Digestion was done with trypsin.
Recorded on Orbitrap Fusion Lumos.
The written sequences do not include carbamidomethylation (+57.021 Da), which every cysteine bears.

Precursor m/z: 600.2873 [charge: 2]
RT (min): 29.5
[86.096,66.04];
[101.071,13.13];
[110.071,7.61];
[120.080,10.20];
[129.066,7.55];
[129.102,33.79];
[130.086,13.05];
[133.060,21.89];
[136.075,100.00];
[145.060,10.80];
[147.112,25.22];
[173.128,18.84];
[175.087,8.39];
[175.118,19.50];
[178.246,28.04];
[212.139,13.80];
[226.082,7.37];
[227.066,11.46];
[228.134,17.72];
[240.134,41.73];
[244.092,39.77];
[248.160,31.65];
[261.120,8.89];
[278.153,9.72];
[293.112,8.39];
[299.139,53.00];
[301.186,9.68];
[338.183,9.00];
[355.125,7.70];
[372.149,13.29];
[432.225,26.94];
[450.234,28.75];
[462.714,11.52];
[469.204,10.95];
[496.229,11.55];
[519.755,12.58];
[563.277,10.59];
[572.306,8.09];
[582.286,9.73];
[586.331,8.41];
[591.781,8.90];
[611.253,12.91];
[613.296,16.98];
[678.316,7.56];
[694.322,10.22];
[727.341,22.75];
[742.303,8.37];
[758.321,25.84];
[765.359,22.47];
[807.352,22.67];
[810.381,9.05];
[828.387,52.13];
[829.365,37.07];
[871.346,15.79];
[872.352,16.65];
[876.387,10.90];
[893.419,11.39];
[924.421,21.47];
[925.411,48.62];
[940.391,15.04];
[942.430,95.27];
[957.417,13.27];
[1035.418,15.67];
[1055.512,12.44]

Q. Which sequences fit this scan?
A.
#1 GSLNTNYW[+15.9949]TK, 90%

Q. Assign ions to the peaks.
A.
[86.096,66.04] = immonium L/I;
[101.071,13.13] = unknown;
[110.071,7.61] = unknown;
[120.080,10.20] = unknown;
[129.066,7.55] = unknown;
[129.102,33.79] = y1-H2O;
[130.086,13.05] = y1-NH3;
[133.060,21.89] = unknown;
[136.075,100.00] = immonium Y;
[145.060,10.80] = b2;
[147.112,25.22] = y1;
[173.128,18.84] = unknown;
[175.087,8.39] = unknown;
[175.118,19.50] = unknown;
[178.246,28.04] = unknown;
[212.139,13.80] = unknown;
[226.082,7.37] = unknown;
[227.066,11.46] = unknown;
[228.134,17.72] = internal-LN;
[240.134,41.73] = b3-H2O;
[244.092,39.77] = unknown;
[248.160,31.65] = y2;
[261.120,8.89] = unknown;
[278.153,9.72] = unknown;
[293.112,8.39] = unknown;
[299.139,53.00] = unknown;
[301.186,9.68] = unknown;
[338.183,9.00] = unknown;
[355.125,7.70] = unknown;
[372.149,13.29] = unknown;
[432.225,26.94] = y3-H2O;
[450.234,28.75] = y3;
[462.714,11.52] = y7-H2O^2+;
[469.204,10.95] = unknown;
[496.229,11.55] = unknown;
[519.755,12.58] = unknown;
[563.277,10.59] = unknown;
[572.306,8.09] = unknown;
[582.286,9.73] = unknown;
[586.331,8.41] = unknown;
[591.781,8.90] = unknown;
[611.253,12.91] = unknown;
[613.296,16.98] = y4;
[678.316,7.56] = unknown;
[694.322,10.22] = unknown;
[727.341,22.75] = y5;
[742.303,8.37] = unknown;
[758.321,25.84] = unknown;
[765.359,22.47] = unknown;
[807.352,22.67] = unknown;
[810.381,9.05] = y6-H2O;
[828.387,52.13] = y6;
[829.365,37.07] = unknown;
[871.346,15.79] = unknown;
[872.352,16.65] = unknown;
[876.387,10.90] = unknown;
[893.419,11.39] = unknown;
[924.421,21.47] = y7-H2O;
[925.411,48.62] = y7-NH3;
[940.391,15.04] = unknown;
[942.430,95.27] = y7;
[957.417,13.27] = unknown;
[1035.418,15.67] = unknown;
[1055.512,12.44] = y8

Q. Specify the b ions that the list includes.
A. b2.

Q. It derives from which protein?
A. Por secretion system protein (CTM62_12825, A0A2D3LAM2), residues 506 to 515; the same sequence is also encoded elsewhere (other genes: 8).